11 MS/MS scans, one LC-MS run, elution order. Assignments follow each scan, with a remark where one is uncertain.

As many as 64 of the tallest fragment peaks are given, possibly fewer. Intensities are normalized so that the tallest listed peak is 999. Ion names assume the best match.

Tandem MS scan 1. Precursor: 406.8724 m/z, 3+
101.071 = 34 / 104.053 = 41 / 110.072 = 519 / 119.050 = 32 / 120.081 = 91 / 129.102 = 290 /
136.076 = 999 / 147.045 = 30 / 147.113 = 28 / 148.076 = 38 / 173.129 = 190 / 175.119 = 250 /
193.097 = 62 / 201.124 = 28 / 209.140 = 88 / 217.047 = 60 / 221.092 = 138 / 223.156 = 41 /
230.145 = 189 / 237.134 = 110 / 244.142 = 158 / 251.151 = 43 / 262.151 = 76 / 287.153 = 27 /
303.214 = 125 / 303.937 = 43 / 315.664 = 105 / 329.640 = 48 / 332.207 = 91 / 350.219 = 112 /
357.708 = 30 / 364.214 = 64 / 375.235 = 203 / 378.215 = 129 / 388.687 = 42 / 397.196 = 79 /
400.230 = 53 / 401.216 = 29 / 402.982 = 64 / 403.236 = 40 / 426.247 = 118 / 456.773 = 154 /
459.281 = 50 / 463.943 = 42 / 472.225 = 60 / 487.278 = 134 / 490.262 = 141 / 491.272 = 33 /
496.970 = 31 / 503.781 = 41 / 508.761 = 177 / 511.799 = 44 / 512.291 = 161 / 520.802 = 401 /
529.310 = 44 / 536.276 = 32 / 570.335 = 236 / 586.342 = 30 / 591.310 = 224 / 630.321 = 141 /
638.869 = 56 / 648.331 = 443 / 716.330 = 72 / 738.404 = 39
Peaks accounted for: y1 +R = 175.119, y5(2+) = 329.640, y8(2+) +LTA = 472.225, y9(2+) +K = 536.276, Imm-H = 110.072, Imm-F = 120.081
Call: FKLTAHEGC(+57.02)R (prob. 65%)
Observed mass: 1217.595 Da
Further peaks fit a co-eluting peptide: HVLHVQLNRPEKR/4 at m/z 407.24, with b2 = 237.134, y2 = 303.214, b3 = 350.219, b4 = 487.278, y4 = 529.310, b5 = 586.342

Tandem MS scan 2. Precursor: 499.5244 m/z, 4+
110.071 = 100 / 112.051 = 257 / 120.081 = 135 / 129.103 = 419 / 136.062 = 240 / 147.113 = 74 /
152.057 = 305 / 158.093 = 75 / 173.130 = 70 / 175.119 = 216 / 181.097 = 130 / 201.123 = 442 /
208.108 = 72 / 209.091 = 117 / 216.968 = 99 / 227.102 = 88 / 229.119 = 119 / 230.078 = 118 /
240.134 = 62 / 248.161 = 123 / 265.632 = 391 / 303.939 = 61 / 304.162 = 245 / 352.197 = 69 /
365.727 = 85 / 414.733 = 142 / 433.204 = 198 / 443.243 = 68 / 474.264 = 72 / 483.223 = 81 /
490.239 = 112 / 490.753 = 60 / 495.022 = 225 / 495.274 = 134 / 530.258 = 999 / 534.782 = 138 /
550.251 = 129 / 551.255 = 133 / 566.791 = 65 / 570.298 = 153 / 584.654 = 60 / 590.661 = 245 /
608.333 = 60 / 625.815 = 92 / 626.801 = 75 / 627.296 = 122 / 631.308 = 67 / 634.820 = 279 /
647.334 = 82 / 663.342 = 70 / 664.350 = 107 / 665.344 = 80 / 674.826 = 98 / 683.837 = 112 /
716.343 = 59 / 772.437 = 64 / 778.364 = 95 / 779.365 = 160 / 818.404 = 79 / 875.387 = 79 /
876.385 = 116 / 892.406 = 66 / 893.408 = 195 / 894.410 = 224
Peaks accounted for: y1 +K = 147.113, y2 +T = 248.161, y6(2+) = 365.727, y11(2+) = 608.333, y14(2+) +SLK = 772.437, y16(3+) +PE = 590.661, y1-H2O = 129.103, y4-NH3(2+) = 229.119, y8-NH3(2+) = 443.243, b2-H2O = 208.108, b2-NH3 = 209.091, prec-H2O(4+) = 495.022, prec-NH3(4+) = 495.274
Call: QPPESLKLEAGDKKPETK (prob. 90%)
Elemental formula: C87H147N23O30
Calculated monoisotopic mass: 1994.0684 Da
Matched intensity: 19%
Taxon: Mus musculus
Observed mass: 1994.068 Da
Order taken from the database: Q1-P2, P3-E4, S5-K7, L8-D12, K13-E16

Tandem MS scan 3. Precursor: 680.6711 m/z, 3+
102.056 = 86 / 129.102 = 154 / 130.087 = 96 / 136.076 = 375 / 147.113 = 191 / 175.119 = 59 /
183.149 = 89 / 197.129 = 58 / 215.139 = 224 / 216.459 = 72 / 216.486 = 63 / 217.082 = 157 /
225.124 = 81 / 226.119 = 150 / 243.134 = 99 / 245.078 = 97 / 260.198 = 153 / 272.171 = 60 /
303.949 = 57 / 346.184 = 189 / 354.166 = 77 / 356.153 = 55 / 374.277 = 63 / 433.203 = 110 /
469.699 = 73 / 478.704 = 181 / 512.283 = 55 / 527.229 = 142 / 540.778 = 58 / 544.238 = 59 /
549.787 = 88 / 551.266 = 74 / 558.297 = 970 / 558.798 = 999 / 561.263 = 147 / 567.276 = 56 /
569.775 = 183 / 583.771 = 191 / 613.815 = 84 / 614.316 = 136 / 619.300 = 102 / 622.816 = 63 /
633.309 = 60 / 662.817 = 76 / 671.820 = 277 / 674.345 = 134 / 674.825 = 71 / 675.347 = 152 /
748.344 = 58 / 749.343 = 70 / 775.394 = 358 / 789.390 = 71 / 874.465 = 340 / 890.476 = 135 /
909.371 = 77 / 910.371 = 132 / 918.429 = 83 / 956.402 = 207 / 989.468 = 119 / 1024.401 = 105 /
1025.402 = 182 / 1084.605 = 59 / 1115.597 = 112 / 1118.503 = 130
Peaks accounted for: y1 +K = 147.113, y4 +GND = 433.203, y5 +Q = 561.263, y6 +L = 674.345, y7 +T = 775.394, y8 +V = 874.465, y10 +PI = 1084.605, b4 = 551.266, b5(2+) +C(+57.02) = 356.153, b8 +TSG = 956.402, b8(2+) = 478.704, b9(2+) +P = 527.229, b10(2+) +I = 583.771, b11(2+) +V = 633.309, y1-H2O = 129.102, y1-NH3 = 130.087, y5-NH3 = 544.238, b8-H2O(2+) = 469.699, b12-H2O(2+) = 674.825, a1 = 102.056
Call: ERHQC(+57.02)TSGPIVTLQGNDK (prob. 99%)
Elemental formula: C83H138N28O30S
Calculated monoisotopic mass: 2038.9854 Da
Matched intensity: 29%
Taxon: Mus musculus
Observed mass: 2038.991 Da
Order taken from the database: E1-Q4, T6-G8, G15-D17

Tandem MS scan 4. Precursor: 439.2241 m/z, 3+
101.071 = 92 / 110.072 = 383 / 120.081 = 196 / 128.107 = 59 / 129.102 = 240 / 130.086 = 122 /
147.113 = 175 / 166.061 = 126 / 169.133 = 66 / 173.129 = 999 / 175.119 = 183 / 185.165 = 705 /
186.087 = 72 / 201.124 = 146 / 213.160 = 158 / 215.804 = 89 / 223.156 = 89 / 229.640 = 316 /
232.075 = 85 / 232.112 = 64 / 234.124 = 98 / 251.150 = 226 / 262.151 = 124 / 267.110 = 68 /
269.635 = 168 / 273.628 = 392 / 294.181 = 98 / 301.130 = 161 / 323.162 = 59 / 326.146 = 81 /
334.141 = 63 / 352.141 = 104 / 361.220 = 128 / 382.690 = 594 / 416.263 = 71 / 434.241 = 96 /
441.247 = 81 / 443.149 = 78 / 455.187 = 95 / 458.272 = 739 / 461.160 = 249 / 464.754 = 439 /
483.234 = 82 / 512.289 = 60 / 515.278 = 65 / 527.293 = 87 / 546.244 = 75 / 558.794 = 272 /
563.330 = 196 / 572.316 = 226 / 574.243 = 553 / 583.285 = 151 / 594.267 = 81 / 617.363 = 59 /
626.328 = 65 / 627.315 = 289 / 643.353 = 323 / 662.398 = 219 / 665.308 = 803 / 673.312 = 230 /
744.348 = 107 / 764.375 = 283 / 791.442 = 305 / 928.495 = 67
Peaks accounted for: y1 +R = 175.119, y2 +S = 262.151, y3 +V = 361.220, y4 +P = 458.272, y4(2+) = 229.640, y5 +N = 572.316, y6 +A = 643.353, b2 +HY = 301.130, b3 +C(+57.02) = 461.160, b4 +I = 574.243, b5 +V = 673.312, b6 +A = 744.348, y4-NH3 = 441.247, y6-NH3 = 626.328, b3-H2O = 443.149, Imm-H = 110.072
Call: HYC(+57.02)IVANPVSR (prob. 99%)
Elemental formula: C57H90N18O16S
Calculated monoisotopic mass: 1314.6503 Da
Matched intensity: 30%
Taxon: Mus musculus
Observed mass: 1314.650 Da
Order taken from the database: H1-Y2
Further peaks fit a co-eluting peptide: TVSTHEVFLQR/3 at m/z 439.57, with b2 = 201.124, y3 = 416.263, y4 = 563.330, y5 = 662.398, y6 = 791.442, y7 = 928.495

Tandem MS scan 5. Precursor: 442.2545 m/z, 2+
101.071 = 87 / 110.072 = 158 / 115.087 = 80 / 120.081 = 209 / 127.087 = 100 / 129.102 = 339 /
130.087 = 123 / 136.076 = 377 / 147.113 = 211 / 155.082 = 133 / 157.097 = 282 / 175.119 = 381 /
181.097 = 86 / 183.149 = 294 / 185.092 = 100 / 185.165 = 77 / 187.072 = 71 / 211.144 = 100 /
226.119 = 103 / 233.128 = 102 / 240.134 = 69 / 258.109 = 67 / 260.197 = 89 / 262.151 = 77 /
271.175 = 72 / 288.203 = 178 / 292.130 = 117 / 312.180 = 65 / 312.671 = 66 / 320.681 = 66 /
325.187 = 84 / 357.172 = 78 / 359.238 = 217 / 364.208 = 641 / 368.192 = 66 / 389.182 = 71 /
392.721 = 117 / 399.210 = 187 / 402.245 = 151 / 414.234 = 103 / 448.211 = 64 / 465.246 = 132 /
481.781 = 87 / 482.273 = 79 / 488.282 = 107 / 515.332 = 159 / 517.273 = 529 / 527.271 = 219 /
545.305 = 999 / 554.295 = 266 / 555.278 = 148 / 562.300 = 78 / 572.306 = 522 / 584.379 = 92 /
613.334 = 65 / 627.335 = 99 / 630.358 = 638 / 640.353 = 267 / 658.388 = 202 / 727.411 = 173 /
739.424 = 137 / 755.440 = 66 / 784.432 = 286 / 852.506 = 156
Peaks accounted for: y1 +R = 175.119, y3 +LN = 402.245, y4 +D = 517.273, y5 +L = 630.358, y6 +P = 727.411, y6(2+) = 364.208, y7 +G = 784.432, y7(2+) = 392.721, b2 +VG = 157.097, y5-NH3 = 613.334, a2 = 129.102
Call: VGPLDLNR (prob. 98%)
Elemental formula: C38H66N12O12
Calculated monoisotopic mass: 882.4923 Da
Matched intensity: 31%
Taxon: Mus musculus
Observed mass: 882.494 Da
Order taken from the database: L6-N7
Further peaks fit a co-eluting peptide: KLENSPLGEALR/3 at m/z 442.92, with y2 = 288.203, y3 = 359.238, y4 = 488.282, y5 = 545.305, b5 = 572.306, y6 = 658.388, y7 = 755.440

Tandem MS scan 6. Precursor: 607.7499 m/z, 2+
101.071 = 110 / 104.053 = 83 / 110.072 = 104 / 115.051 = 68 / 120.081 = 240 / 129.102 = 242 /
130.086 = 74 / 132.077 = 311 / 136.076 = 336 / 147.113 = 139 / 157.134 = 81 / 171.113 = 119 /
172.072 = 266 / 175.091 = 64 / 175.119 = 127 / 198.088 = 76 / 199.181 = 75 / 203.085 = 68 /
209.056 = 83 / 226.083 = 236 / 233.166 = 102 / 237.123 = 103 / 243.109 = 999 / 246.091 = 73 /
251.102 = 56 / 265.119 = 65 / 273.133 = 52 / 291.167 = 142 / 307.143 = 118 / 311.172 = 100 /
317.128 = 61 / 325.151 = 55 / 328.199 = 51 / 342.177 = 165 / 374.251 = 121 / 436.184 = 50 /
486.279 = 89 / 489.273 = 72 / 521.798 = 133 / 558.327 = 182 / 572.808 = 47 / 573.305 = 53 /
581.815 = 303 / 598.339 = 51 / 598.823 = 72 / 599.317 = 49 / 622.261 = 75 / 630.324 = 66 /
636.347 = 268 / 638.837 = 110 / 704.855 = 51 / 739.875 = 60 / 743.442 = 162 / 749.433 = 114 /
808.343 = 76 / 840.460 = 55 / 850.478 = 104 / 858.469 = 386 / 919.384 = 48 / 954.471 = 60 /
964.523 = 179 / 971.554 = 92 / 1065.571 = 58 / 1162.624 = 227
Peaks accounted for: y1 +K = 147.113, y2 +C(+57.02) = 307.143, y3 +E = 436.184, y4 +W = 622.261, y5 +W = 808.343, y1-H2O = 129.102, y1-NH3 = 130.086, y6-NH3 = 919.384, a2 = 251.102, Imm-Q = 101.071, Imm-Y = 136.076
Call: YDQWWEC(+57.02)K (prob. 90%)
Elemental formula: C56H71N13O16S
Calculated monoisotopic mass: 1213.4862 Da
Matched intensity: 16%
Taxon: Mus musculus
Observed mass: 1213.485 Da
Order taken from the database: Y1-Q3

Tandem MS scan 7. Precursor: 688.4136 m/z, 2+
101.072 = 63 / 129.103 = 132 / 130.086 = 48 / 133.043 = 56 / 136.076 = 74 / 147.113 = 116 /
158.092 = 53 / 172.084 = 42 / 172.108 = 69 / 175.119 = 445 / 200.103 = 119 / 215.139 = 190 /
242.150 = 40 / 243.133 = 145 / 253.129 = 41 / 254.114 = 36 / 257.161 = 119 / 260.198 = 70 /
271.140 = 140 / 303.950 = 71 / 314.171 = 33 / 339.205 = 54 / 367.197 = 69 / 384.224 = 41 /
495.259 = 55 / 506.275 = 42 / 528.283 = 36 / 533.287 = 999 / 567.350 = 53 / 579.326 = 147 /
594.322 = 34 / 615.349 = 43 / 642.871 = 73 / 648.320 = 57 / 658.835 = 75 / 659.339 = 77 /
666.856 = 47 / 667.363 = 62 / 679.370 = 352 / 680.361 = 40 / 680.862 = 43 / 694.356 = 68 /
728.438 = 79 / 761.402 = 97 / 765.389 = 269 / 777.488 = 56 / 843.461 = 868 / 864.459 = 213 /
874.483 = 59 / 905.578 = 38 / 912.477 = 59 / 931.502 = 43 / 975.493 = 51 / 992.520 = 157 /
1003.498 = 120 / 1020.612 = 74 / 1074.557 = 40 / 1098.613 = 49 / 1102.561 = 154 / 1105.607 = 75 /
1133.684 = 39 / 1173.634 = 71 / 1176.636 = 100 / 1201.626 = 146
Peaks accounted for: y1 +K = 147.113, y2 +I = 260.198, y6 = 777.488, y7 +K = 905.578, y8 +D = 1020.612, y9 +I = 1133.684, y9(2+) = 567.350, b2 +EL = 243.133, b10(2+) = 615.349, y1-H2O = 129.103, y1-NH3 = 130.086, b9-H2O = 1098.613, a2 = 215.139, Imm-Q = 101.072, Imm-Y = 136.076
Call: ELIDKYQLLIK (prob. 90%)
Elemental formula: C65H110N14O18
Calculated monoisotopic mass: 1374.8123 Da
Matched intensity: 16%
Taxon: Mus musculus
Observed mass: 1374.813 Da
Order taken from the database: E1-L2, Y6-L9

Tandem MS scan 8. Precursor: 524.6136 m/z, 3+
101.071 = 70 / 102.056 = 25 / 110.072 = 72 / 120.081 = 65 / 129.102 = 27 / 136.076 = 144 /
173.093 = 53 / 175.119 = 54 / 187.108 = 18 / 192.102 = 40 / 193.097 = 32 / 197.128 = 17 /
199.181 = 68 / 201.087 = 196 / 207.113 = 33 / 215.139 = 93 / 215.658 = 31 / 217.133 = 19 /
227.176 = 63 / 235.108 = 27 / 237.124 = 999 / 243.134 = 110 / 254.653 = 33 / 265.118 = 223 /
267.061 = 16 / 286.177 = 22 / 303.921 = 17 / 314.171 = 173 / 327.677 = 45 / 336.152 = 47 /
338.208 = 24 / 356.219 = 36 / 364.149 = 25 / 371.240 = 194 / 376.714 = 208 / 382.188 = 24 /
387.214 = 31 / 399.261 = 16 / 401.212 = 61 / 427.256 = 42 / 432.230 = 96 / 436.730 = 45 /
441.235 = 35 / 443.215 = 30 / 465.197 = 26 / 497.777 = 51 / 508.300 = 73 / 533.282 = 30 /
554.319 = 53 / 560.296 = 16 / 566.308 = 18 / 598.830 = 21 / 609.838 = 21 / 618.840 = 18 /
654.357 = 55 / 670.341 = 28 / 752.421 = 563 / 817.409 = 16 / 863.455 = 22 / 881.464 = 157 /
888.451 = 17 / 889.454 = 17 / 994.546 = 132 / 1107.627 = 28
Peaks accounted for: y1 +R = 175.119, y3 +PV = 371.240, y4 +H = 508.300, y4(2+) = 254.653, y6 +PF = 752.421, y6(2+) = 376.714, y7 +E = 881.464, y7(2+) = 441.235, y8 +L = 994.546, y8(2+) = 497.777, y9 +I = 1107.627, y9(2+) = 554.319, y10(2+) +E = 618.840, y11(2+) +A = 654.357, b2 +TY = 265.118, b3 +A = 336.152, b4 +E = 465.197, y7-H2O = 863.455, y7-H2O(2+) = 432.230, y10-H2O(2+) = 609.838, a2 = 237.124, internal AE-CO = 173.093, internal PV = 197.128, internal IL-CO = 199.181, internal AE = 201.087, internal YA-CO = 207.113, internal EI-CO = 215.139, internal IL = 227.176, internal YA = 235.108, internal EI = 243.134, internal AEI = 314.171, internal EIL-H2O = 338.208, internal EIL = 356.219, internal YAE = 364.149, internal PFH = 382.188, internal AEIL = 427.256, Imm-E = 102.056, Imm-H = 110.072, Imm-F = 120.081, Imm-Y = 136.076
Call: TYAEILEPFHPVR (prob. 99%)
Elemental formula: C74H110N18O20
Calculated monoisotopic mass: 1570.8144 Da
Matched intensity: 87%
Taxon: Mus musculus
Observed mass: 1570.819 Da
Order taken from the database: T1-Y2, P8-F9, P11-V12
Further peaks fit a co-eluting peptide: RFHVNFAVGQDDGADVAFHFNPR/5 at m/z 524.06, with y4 = 533.282, y5 = 670.341, y6 = 817.409, y7 = 888.451

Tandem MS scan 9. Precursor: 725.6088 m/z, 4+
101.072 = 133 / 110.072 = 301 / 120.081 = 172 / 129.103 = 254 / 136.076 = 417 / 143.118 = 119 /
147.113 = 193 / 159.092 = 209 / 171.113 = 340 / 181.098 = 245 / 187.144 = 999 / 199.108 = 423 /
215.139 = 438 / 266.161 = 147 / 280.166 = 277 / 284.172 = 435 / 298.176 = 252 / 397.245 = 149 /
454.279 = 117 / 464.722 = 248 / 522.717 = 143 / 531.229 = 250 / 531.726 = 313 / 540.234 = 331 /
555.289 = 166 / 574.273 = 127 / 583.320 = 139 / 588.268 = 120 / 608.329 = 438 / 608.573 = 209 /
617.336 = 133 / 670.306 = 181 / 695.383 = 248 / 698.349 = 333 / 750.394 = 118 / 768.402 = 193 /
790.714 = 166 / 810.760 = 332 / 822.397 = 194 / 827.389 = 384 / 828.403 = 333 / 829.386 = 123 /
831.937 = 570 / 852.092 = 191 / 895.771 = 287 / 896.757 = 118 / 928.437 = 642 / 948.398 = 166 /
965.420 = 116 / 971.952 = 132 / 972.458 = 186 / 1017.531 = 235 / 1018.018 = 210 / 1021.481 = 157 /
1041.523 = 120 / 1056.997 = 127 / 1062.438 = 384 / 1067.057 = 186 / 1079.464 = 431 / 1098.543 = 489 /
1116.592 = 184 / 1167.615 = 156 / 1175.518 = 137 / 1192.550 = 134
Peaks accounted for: y1 +K = 147.113, y6 = 822.397, y16(2+) = 971.952, y17(2+) +V = 1021.481, y18(2+) +A = 1056.997, y21(3+) +GSL = 790.714, y22(3+) +L = 828.403, y23(3+) +A = 852.092, y24(3+) +M = 895.771, b2 +TL = 215.139, y1-H2O = 129.103, a2 = 187.144, Imm-F = 120.081, Imm-Y = 136.076, Imm-W = 159.092, y16(2+) isotope = 972.458
Call: TLMALGSLAVTKNDGNYRGDPNWFMK (prob. 90%)
Elemental formula: C128H199N35O38S2
Calculated monoisotopic mass: 2898.4157 Da
Matched intensity: 27%
Taxon: Mus musculus
Observed mass: 2898.406 Da
Order taken from the database: T1-L2, G6-L8, T11-D20, P21-M25

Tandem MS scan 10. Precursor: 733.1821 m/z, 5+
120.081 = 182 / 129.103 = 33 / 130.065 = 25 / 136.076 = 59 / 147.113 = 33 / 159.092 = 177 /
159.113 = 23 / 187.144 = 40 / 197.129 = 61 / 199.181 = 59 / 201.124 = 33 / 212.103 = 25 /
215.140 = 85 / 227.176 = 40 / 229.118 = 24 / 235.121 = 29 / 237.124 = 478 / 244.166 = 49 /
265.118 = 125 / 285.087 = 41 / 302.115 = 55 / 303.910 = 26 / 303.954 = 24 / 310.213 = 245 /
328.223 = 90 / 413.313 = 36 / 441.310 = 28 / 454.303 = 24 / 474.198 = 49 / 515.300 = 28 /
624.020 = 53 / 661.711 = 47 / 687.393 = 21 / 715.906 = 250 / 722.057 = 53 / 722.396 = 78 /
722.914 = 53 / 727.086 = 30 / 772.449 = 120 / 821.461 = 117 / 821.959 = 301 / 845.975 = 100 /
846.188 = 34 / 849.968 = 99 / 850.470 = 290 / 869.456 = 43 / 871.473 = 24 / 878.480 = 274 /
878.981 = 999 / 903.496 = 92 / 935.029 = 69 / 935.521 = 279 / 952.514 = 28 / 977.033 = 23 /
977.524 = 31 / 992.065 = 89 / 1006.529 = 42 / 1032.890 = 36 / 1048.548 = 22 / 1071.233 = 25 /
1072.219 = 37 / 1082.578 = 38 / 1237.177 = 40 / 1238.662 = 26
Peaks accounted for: y1 +K = 147.113, y2 +P = 244.166, y4 +PL = 454.303, y12(2+) = 687.393, y13(2+) +G = 715.906, y14(2+) +I = 772.449, y14(3+) = 515.300, y15(2+) +F = 845.975, y16(2+) +D = 903.496, y17(2+) +F = 977.033, y19(2+) +PN = 1082.578, y19(3+) = 722.057, y22(2+) +PVL = 1237.177, y27(3+) = 1032.890, y28(3+) +D = 1071.233, b2 +TY = 265.118, y1-H2O = 129.103, a2 = 237.124, internal PVL = 310.213, internal PNFD = 474.198, Imm-F = 120.081, Imm-Y = 136.076, Imm-W = 159.092, y19(3+) isotope = 722.396
Call: TYWDLEFPHPVLPNFDFIGGLHC(+57.02)RPAKPLPK (prob. 90%)
Elemental formula: C175H253N43O42S
Calculated monoisotopic mass: 3660.8704 Da
Matched intensity: 39%
Taxon: Mus musculus
Observed mass: 3660.874 Da
Order taken from the database: T1-Y2, L5-H9, P10-L12, P13-N14, G20-K27, P28-L29

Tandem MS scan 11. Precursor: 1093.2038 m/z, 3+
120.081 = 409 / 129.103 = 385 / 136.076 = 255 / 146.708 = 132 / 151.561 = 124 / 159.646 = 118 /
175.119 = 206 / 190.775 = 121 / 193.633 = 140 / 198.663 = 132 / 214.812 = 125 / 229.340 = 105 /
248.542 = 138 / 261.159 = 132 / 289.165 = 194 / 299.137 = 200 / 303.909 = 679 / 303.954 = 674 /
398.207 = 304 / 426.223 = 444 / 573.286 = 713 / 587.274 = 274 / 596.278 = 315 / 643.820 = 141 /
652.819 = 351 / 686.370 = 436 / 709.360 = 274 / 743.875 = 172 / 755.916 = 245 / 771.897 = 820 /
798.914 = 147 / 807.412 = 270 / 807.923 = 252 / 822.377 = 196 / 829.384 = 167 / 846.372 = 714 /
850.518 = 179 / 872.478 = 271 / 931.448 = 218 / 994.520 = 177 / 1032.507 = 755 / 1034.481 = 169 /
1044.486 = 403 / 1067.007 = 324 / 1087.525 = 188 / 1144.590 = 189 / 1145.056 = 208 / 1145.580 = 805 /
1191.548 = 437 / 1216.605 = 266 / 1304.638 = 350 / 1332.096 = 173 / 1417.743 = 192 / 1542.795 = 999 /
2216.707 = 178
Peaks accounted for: y1 +R = 175.119, y2 +N = 289.165, y3 +H = 426.223, y4 +F = 573.286, y5 +I = 686.370, y7 +SV = 872.478, y8 +C(+57.02) = 1032.507, y9 +I = 1145.580, y13 = 1542.795, y13(2+) = 771.897, y14(2+) +A = 807.412, y21(2+) = 1216.605, b8 = 846.372, b10 +PT = 1044.486, b11 +F = 1191.548, b11(2+) = 596.278, b12 +I = 1304.638, b12(2+) = 652.819, b13(2+) +L = 709.360, b20(2+) = 1067.007, y14-NH3(2+) = 798.914, b11-H2O(2+) = 587.274, b12-H2O(2+) = 643.820, b14-H2O(2+) = 743.875, prec-NH3(3+) = 1087.525, internal FI = 261.159, internal PSN = 299.137, internal PSNV = 398.207, Imm-F = 120.081
Call: KANGSLC(+57.02)DPTFILSC(+57.02)APSNVIC(+57.02)SVIFHNR (prob. 99%)
Elemental formula: C141H225N41O43S3
Calculated monoisotopic mass: 3276.5842 Da
Matched intensity: 67%
Taxon: Mus musculus
Observed mass: 3276.590 Da
Order taken from the database: K1-D8, P9-T10, S14-C15, P17-V20, S23-V24

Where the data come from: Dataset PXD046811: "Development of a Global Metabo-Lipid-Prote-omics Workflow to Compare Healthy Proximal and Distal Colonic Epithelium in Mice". The sample material stems from Mus musculus. Sample details: genotype: wild type; health: healthy. Proteins were cut into peptides with trypsin. The fragmentation method was HCD, and the measurements were made on Q Exactive HF-X.